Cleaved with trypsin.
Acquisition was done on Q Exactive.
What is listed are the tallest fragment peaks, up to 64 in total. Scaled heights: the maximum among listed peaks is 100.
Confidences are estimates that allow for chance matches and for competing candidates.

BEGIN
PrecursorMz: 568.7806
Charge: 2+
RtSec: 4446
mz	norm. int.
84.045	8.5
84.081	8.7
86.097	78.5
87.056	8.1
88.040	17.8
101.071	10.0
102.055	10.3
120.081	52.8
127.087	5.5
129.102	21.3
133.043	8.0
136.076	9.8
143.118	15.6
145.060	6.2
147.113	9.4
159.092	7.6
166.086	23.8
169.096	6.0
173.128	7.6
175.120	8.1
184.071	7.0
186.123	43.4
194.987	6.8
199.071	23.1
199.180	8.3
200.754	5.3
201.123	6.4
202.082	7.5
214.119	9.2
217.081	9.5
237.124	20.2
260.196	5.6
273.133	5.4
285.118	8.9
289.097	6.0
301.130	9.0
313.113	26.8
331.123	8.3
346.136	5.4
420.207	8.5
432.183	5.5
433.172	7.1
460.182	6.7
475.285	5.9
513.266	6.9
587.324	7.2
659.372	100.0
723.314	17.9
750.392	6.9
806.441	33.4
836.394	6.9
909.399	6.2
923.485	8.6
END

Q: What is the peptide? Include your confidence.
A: GGSEFPSSGALK
ID confidence: firm
Other possibilities: none found

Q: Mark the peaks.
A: 659.372: y7, 86.097: immonium L/I, 120.081: immonium F, 806.441: y8, 313.113: b4-18, 199.071: int(SE-18), 129.102: y1-18, 102.055: immonium E, 217.081: int(SE), 147.113: y1, 84.081: immonium K-17, 84.045: immonium E-18, 331.123: b4, 87.056: a2, 202.082: b3, 184.071: b3-18, 513.266: int(PSSGAL), 460.182: b5-18, 145.060: int(GS), 475.285: y5, 260.196: y2

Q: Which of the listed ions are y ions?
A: y1, y2, y5, y7 and y8.